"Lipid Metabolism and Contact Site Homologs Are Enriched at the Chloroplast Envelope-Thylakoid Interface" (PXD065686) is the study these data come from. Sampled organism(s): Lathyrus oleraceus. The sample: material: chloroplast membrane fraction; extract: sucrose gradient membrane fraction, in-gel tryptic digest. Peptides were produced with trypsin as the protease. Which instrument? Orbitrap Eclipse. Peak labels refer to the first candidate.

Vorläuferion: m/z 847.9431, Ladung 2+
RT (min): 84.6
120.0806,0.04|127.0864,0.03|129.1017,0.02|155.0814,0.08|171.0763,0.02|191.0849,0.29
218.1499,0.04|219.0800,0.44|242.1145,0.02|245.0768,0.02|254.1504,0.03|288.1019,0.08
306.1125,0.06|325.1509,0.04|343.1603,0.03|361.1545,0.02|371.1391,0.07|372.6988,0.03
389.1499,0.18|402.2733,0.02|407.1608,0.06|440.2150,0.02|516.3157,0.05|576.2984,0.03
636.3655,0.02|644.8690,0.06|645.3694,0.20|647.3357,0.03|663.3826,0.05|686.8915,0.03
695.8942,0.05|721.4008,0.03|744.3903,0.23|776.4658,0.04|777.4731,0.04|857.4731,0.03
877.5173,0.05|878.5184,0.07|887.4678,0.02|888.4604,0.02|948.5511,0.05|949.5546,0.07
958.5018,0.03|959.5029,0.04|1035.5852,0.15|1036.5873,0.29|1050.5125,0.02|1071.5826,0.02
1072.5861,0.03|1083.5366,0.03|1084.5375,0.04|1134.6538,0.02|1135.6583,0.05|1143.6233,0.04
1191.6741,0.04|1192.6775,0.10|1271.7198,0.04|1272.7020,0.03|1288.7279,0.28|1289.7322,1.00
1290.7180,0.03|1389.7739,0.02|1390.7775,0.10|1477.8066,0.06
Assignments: y2 at 218.1499, y4 at 402.2733, y5 at 516.3157, y6 at 663.3826, y7 at 776.4658, y8 at 877.5173, y9 at 948.5511, y10 at 1035.5852, y11 at 1134.6538, y12 at 1191.6741, y13 at 1288.7279, y13(2+) at 644.8690, y14 at 1389.7739, b2 at 219.0800, b3 at 306.1125, b4 at 407.1608, y1-H2O at 129.1017, b2-CH4SO at 155.0814, b3-CH4SO at 242.1145, b3-H2O at 288.1019, b4-CH4SO at 343.1603, b4-H2O at 389.1499, b5-CH4SO at 440.2150, a2 at 191.0849, int(PGV) at 254.1504, F immonium at 120.0806
Top candidate: M[Oxidation]ASTPGVSATLFNALAK, almost certain, 99%
Mass error: +0.4 ppm | Intensity explained: 42% | Cleavages seen: 13 of 16 | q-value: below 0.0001 | Precursor neutral mass: 1693.872 Da